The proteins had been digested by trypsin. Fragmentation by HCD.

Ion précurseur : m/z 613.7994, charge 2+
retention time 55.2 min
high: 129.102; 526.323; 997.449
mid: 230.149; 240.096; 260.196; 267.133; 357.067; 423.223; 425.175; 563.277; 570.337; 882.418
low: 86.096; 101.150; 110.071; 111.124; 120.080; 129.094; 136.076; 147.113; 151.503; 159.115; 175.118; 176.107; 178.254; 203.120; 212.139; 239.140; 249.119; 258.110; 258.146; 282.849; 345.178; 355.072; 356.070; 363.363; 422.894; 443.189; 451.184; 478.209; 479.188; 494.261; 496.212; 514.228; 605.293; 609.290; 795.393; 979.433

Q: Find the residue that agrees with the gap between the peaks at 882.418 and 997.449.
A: Difference 115.031, in line with aspartate (D) (residue mass 115.027).

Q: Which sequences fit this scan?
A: TKDSSVDAFEK [near certain]

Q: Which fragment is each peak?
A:
mz,ion
120.08,imm F
129.10,y1-H2O
147.11,y1
212.14,b2-H2O
230.15,b2
258.15,y2-H2O
345.18,b3
423.22,y3
494.26,y4
563.28,y10(2+)
605.29,parent-NH3(2+)
609.29,y5
795.39,y7
882.42,y8
979.43,y9-H2O
997.45,y9